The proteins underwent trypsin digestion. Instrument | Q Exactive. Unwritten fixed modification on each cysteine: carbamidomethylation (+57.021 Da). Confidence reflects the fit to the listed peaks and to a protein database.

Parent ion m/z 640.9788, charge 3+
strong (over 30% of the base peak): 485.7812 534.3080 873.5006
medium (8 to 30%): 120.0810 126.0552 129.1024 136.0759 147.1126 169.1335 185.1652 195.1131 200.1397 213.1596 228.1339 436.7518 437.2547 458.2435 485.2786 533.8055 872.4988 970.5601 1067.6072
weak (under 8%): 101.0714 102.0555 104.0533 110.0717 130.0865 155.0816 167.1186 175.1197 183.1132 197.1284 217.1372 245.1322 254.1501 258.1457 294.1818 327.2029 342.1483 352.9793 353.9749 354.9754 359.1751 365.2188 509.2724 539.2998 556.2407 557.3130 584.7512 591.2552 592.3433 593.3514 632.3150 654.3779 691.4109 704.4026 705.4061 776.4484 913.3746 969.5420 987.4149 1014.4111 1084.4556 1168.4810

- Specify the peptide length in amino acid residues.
  Length: 17 residues.

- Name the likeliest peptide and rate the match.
  QVMVVPVGPTCDEYAQK - 0.99

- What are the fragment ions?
  y1 +K = 147.1126, y4 +YAQ = 509.2724, y7 +CDE = 913.3746, y8 +T = 1014.4111, y9²⁺ +P = 556.2407, y10²⁺ +G = 584.7512, b2 +QV = 228.1339, b3 +M = 359.1751, b4 +V = 458.2435, b5 +V = 557.3130, y1-H2O = 129.1024, y1-NH3 = 130.0865, y2-NH3 = 258.1457, b3-NH3 = 342.1483, b5-H2O = 539.2998, a1 = 101.0714, a2 = 200.1397, imm(E) = 102.0555, imm(M) = 104.0533, imm(Y) = 136.0759